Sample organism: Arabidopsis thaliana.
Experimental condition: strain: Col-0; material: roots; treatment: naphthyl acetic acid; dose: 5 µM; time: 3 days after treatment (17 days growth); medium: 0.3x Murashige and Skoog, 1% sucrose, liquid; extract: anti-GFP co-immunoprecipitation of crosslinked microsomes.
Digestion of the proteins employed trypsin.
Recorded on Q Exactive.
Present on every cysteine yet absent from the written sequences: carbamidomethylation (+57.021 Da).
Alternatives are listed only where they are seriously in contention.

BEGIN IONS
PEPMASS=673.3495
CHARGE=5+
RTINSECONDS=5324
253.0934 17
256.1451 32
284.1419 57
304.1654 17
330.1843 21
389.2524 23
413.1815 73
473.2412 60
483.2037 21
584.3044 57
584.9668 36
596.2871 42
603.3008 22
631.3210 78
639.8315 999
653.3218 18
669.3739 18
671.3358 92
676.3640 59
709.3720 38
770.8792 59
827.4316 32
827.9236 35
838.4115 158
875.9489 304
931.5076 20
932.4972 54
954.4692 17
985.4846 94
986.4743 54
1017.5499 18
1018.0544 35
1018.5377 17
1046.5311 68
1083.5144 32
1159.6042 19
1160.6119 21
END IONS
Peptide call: TKESPGAPWEFVGLLPLFDPPRHDSAETIR
Confidence in the match: good
Mods: none
Formula: C154H232N40O45
Precursor mass error: +0.5 ppm
Residues whose order the peaks leave open: T1-A7, P8-W9, F11-V12, G13-L14, F18-D19, P20-D24, S25-E27, T28-R30
Interpreted peaks: [(253.0934, "HD internal"), (256.1451, "PW-CO internal"), (284.1419, "PW internal"), (304.1654, "FVG internal"), (389.2524, "y3"), (413.1815, "PWE internal"), (473.2412, "PLFD internal"), (584.3044, "y15+++"), (603.3008, "PPRHD internal"), (631.3210, "y11-NH3++"), (639.8315, "y11++"), (653.3218, "b7-H2O"), (671.3358, "b7"), (676.3640, "y6"), (770.8792, "y13++"), (827.4316, "y14++"), (875.9489, "y15++"), (932.4972, "y16++"), (954.4692, "b9"), (1017.5499, "y18++"), (1018.0544, "y18++ M+1"), (1083.5144, "b10")]